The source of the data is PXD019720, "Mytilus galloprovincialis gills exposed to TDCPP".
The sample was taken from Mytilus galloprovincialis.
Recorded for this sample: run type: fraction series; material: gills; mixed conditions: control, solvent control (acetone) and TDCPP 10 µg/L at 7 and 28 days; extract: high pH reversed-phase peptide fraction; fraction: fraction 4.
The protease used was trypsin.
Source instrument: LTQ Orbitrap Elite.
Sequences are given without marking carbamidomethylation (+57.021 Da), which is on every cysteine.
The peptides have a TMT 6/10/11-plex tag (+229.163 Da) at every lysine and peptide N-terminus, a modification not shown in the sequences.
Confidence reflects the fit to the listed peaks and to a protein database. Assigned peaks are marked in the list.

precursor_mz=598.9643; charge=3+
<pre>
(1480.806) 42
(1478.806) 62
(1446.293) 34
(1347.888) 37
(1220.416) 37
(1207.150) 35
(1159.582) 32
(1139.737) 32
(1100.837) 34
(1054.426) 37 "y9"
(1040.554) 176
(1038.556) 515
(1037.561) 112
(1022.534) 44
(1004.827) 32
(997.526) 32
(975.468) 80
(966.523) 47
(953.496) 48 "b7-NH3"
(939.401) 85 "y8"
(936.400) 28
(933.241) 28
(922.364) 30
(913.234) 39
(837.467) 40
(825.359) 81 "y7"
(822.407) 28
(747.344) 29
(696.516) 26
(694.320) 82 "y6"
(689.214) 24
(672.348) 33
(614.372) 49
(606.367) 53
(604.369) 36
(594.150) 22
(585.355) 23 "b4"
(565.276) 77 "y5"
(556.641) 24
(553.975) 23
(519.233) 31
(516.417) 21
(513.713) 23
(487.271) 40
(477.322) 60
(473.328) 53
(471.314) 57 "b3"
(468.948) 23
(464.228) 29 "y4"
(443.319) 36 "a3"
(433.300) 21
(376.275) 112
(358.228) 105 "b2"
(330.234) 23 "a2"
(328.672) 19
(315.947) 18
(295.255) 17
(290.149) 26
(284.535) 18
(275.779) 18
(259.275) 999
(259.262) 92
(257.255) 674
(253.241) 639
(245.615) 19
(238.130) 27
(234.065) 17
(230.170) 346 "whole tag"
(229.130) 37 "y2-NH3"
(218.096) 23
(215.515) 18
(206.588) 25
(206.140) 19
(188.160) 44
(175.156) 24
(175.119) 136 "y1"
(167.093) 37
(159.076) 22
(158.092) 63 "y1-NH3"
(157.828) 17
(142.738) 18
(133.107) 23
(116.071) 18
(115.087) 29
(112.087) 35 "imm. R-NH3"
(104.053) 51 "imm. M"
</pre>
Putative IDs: {"AGLNRDNMETMSAR": 0.99}
Modified residues: only the fixed ones
Formula: C68[13C]4H124N23[15N]O25S2
Calculated mass: 1793.8715 Da
Precursor error: -0.3 ppm
Matched intensity: 21%
Bond coverage: 10 of 13
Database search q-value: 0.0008
Source protein: Uncharacterized protein (MGAL_10B077567, A0A8B6HIW0)
Organism: Mytilus galloprovincialis
Order not shown by the fragments: A1-G2, M11-A13